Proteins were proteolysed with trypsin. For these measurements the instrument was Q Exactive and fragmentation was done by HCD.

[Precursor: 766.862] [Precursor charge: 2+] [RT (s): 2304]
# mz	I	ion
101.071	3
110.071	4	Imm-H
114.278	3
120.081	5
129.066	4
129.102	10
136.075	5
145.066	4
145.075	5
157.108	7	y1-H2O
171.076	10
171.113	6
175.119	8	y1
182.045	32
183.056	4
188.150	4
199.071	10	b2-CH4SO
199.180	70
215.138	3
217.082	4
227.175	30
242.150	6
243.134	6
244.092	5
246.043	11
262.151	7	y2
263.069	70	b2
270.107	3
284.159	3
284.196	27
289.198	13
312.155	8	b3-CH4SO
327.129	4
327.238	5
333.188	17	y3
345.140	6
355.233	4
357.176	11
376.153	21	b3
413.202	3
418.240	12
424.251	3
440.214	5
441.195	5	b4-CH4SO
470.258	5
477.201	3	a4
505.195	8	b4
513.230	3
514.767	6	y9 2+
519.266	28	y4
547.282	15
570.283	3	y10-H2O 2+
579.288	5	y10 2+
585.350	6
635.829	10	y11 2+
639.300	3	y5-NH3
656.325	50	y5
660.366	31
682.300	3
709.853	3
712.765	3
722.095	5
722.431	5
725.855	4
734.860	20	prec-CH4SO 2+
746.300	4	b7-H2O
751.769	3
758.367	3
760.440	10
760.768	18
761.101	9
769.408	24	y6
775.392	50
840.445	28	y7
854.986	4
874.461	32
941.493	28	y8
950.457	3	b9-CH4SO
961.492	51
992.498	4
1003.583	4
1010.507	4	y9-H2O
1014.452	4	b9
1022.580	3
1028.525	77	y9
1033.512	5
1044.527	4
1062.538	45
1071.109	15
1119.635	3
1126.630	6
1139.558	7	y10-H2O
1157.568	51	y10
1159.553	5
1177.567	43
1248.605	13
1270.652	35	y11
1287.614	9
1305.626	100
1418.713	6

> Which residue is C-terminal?
Arginine (R)

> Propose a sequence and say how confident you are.
DM[+15.9949]LESTAIHWASR
Reliability: high, 99%

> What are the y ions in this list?
y1, y2, y3, y4, y5, y6, y7, y8, y9, y10 and y11.